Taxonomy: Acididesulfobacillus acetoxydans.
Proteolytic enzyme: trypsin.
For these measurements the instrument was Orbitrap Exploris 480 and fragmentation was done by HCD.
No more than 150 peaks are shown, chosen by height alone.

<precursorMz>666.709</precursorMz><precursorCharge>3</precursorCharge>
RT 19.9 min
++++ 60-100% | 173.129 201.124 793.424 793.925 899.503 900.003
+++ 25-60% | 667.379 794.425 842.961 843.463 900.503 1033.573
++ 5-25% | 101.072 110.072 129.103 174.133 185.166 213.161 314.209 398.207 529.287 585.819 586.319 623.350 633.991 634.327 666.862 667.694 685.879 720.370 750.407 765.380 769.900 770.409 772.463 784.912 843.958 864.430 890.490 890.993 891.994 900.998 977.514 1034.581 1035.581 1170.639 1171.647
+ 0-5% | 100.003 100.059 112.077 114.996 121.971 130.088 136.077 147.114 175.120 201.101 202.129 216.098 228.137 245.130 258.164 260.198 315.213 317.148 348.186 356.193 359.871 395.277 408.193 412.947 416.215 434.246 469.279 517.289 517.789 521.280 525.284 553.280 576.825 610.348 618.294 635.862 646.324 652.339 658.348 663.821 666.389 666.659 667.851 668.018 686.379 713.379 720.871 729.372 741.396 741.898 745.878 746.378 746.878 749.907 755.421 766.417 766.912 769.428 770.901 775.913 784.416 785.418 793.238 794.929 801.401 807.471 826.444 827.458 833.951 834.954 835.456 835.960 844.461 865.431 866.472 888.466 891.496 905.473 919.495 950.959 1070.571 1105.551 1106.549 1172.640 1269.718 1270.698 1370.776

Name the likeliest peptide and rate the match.
TVLVSQTVHPEYREVLK (prob. 0.99)

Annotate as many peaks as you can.
101.072 = imm Q, 110.072 = imm H, 129.103 = y1-H2O, 130.088 = y1-NH3, 136.077 = imm Y, 147.114 = y1, 173.129 = a2, 174.133 = a2 isotope, 185.166 = int VL-CO, 201.124 = b2, 202.129 = b2 isotope, 213.161 = int VL, 216.098 = int SQ, 260.198 = y2, 314.209 = b3, 315.213 = b3 isotope, 317.148 = int SQT, 416.215 = int VSQT, 517.289 = y8^2+, 517.789 = y8^2+ isotope, 585.819 = y9^2+, 586.319 = y9^2+ isotope, 685.879 = y11^2+, 686.379 = y11^2+ isotope, 741.396 = y12-NH3^2+, 741.898 = y12-NH3^2+ isotope, 749.907 = y12^2+, 750.407 = y12^2+ isotope, 784.416 = y13-H2O^2+, 784.912 = y13-NH3^2+, 785.418 = y13-NH3^2+ isotope, 793.424 = y13^2+, 793.925 = y13^2+ isotope, 794.425 = y13^2+ 2nd isotope, 794.929 = y13^2+ 3rd isotope, 807.471 = y6, 833.951 = y14-H2O^2+, 842.961 = y14^2+, 843.463 = y14^2+ isotope, 843.958 = y14^2+ 2nd isotope, 844.461 = y14^2+ 3rd isotope, 890.490 = y15-H2O^2+, 890.993 = y15-NH3^2+, 891.496 = y15-NH3^2+ isotope, 891.994 = y15-NH3^2+ 2nd isotope, 899.503 = y15^2+, 900.003 = y15^2+ isotope, 900.503 = y15^2+ 2nd isotope, 900.998 = y15^2+ 3rd isotope, 919.495 = y7-NH3, 1033.573 = y8, 1034.581 = y8 isotope, 1035.581 = y8 2nd isotope, 1170.639 = y9, 1171.647 = y9 isotope, 1172.640 = y9 2nd isotope